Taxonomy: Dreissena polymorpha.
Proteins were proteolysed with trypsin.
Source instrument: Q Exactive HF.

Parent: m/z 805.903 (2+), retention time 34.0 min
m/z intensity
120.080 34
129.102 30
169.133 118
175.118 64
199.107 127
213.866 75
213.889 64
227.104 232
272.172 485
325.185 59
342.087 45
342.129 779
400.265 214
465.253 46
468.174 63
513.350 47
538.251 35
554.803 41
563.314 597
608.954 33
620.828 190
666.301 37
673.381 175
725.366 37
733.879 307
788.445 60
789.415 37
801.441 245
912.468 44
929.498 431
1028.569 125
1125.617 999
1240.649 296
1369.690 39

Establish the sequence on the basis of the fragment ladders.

The precursor at m/z 805.903 with charge 2+ has a neutral mass of 1609.791 Da.

y series, reading in from the C-terminus, initial value water plus a proton (19.018):
y1 175.118: +156.100 = R
y2 272.172: +97.054 = P
y3 400.265: +128.093 = K
y4 513.350: +113.085 = L/I
y5 673.381: +160.031 = C(+57.02)
y6 801.441: +128.060 = Q
y7 929.498: +128.057 = Q
y8 1028.569: +99.071 = V
y9 1125.617: +97.048 = P
y10 1240.649: +115.032 = D
y11 1369.690: +129.041 = E
Subtract the last y ion from the whole peptide (MH+): 241.11 = an unresolved gap

That gives {241.11}EDPVQQC[Carbamidomethyl]LKPR; these steps do not settle the rest. L = Leu or Ile.

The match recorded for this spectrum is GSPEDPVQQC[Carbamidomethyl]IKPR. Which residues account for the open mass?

- GSP: calculated 241.106, observed 241.11
Whole peptide: calculated 1609.788 Da, measured 1609.791.

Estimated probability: 99%
Peak annotations: y1 = 175.12 | y2 = 272.17 | y3 = 400.27 | y4 = 513.35 | y5 = 673.38 | y6 = 801.44 | y7 = 929.50 | y7^2+ = 465.25 | y8 = 1028.57 | y9 = 1125.62 | y9^2+ = 563.31 | y10 = 1240.65 | y10^2+ = 620.83 | y11 = 1369.69 | y12^2+ = 733.88 | y7-17 = 912.47 | y9-17^2+ = 554.80 | y12-17^2+ = 725.37 | b5-18 = 468.17 | int. PE-28 = 199.11 | int. PE = 227.10 | int. PVQ = 325.19 | int. PED = 342.13 | int. PEDPV = 538.25